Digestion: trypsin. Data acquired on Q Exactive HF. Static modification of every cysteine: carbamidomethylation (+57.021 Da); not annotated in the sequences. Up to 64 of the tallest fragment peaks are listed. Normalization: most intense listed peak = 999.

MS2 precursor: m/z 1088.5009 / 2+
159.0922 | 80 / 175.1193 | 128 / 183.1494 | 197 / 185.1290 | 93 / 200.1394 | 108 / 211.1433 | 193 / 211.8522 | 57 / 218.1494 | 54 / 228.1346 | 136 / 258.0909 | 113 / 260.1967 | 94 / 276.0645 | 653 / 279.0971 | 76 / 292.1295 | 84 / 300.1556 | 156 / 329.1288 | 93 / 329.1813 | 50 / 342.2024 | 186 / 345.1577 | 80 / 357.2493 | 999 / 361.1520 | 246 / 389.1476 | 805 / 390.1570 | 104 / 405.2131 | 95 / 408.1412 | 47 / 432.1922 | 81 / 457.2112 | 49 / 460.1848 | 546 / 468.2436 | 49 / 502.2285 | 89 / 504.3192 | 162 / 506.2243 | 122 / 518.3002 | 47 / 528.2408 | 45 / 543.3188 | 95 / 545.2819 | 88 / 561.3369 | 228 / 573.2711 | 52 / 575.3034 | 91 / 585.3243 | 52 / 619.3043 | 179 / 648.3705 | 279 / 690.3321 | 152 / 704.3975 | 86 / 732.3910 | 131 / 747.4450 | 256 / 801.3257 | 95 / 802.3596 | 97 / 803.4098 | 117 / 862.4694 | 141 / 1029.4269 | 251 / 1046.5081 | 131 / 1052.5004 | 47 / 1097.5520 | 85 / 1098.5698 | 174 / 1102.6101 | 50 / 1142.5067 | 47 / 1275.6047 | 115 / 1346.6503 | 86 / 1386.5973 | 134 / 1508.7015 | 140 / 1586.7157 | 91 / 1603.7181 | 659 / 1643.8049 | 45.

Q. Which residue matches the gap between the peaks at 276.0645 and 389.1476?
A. Here the gap is 113.0831, a match for leucine or isoleucine (L/I) with its residue mass of 113.0841.

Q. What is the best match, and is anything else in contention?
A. CDIALPCATQNELDLEDAK (confidence 0.99)

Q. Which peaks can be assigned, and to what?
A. 200.1394 [y2-H2O], 218.1494 [y2], 276.0645 [b2], 300.1556 [internal DIA], 329.1288 [internal PCA], 342.2024 [internal LDL], 361.1520 [a3], 389.1476 [b3], 432.1922 [a4], 460.1848 [b4], 573.2711 [b5], 575.3034 [y5], 690.3321 [y6], 802.3596 [y14^2], 803.4098 [y7], 1046.5081 [y9], 1275.6047 [y11], 1346.6503 [y12], 1586.7157 [y14-NH3], 1603.7181 [y14]

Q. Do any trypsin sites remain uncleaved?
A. None were missed.

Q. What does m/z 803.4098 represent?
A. m/z 803.4098 represents y7, namely the last 7 residues (LDLEDAK), charge 1+.